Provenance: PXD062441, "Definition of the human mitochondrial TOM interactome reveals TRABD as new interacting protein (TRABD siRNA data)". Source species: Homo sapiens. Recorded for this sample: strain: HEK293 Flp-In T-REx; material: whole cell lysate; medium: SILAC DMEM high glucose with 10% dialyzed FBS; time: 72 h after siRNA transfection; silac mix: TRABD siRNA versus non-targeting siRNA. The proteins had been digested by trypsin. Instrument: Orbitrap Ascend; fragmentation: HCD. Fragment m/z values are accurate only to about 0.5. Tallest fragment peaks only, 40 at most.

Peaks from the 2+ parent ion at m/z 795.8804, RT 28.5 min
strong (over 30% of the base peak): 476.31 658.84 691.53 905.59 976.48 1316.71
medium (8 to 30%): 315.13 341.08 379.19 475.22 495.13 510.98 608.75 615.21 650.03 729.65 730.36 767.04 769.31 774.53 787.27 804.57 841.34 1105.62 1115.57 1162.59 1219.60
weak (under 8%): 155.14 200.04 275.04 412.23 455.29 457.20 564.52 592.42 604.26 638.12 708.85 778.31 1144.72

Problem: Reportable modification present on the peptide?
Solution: Yes, list carbamidomethylation on C3 and a heavy SILAC label on R16.

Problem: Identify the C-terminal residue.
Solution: R (arginine).

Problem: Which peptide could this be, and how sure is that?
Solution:
- GGC[+57.0215]PGGEATLSQPPPR[+10.0083] [firm]

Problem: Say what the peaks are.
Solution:
275.04 → b(3)
379.19 → y(3)
412.23 → b(5)-NH3
476.31 → y(4)
604.26 → y(5)
615.21 → b(7)
650.03 → y(13)-H2O++
658.84 → y(13)++
691.53 → y(6)
769.31 → b(9)-H2O
804.57 → y(7)
905.59 → y(8)
976.48 → y(9)
1105.62 → y(10)
1115.57 → b(12)
1144.72 → y(11)-H2O
1162.59 → y(11)
1219.60 → y(12)
1316.71 → y(13)

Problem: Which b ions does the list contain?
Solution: b3, b7 and b12.

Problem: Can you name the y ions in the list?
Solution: y3, y4, y5, y6, y7, y8, y9, y10, y11, y12 and y13.